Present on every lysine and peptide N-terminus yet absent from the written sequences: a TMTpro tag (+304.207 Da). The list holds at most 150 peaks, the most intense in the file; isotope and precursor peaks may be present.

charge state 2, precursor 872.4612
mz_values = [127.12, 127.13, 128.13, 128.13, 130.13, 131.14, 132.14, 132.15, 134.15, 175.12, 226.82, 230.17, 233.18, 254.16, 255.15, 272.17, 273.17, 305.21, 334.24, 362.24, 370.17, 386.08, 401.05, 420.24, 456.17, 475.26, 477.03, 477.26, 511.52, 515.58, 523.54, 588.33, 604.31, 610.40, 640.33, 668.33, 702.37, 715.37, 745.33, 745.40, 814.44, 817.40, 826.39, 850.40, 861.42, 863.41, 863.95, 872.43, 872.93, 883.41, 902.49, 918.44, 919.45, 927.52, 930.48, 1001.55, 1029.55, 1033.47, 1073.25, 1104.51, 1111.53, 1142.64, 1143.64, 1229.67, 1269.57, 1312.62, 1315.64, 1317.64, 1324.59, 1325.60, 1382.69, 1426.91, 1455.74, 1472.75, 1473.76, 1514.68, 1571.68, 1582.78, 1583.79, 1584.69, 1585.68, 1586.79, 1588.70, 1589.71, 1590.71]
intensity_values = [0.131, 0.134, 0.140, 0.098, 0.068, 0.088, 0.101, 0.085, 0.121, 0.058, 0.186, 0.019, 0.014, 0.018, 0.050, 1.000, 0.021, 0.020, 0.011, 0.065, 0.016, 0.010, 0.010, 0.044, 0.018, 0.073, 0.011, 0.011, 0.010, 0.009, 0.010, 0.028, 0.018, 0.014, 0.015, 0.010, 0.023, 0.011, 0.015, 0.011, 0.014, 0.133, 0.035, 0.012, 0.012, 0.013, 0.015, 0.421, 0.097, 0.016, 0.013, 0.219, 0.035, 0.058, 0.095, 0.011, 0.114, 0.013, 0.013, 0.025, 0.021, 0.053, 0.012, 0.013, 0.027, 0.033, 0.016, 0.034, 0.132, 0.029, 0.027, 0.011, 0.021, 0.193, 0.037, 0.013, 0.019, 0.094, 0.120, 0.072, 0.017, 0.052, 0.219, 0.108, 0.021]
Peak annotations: reporter ion = 127.12, reporter ion = 127.13, reporter ion = 128.13, reporter ion = 128.13, reporter ion = 130.13, reporter ion = 131.14, reporter ion = 132.14, reporter ion = 132.15, reporter ion = 134.15, y1 = 175.12, y2-H2O = 254.16, y2-NH3 = 255.15, y2 = 272.17, y2 isotope = 273.17, tag ion = 305.21, a1 = 334.24, b1 = 362.24, y3-NH3 = 370.17, int PEND = 456.17, b3 = 588.33, int PENDIV = 668.33, b4 = 702.37, y6 = 715.37, y7 = 814.44, b5 = 817.40, precursor-NH3^2 = 863.95, a6 = 902.49, y8 = 927.52, b6 = 930.48, b7 = 1029.55, b8 = 1142.64, b8 isotope = 1143.64, b9 = 1229.67, y12 = 1382.69, b11-NH3 = 1455.74, b11 = 1472.75, b11 isotope = 1473.76
Plausible peptides:
1) GPENDIVLSQDPR | 0.99
Molecular formula: C68[13C]7H123N19[15N]2O26; Calculated mass: 1742.9124 Da; Mass error: -2.6 ppm; Bond coverage: 10 of 12; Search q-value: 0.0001; Observed mass: 1742.908 Da

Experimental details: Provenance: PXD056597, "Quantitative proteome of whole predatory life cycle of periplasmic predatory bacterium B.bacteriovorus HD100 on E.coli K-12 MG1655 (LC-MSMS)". The material is from Bdellovibrio bacteriovorus HD100. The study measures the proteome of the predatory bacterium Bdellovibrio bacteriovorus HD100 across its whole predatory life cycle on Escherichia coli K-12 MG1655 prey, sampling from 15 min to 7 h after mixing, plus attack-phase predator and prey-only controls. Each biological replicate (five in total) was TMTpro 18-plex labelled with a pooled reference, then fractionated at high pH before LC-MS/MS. Sample details: strain: HD100 and K-12 MG1655; material: cell pellet; genotype: wild type; medium: Ca/HEPES buffer. The protein sample was treated with trypsin for digestion. Data were collected on Orbitrap Fusion Lumos.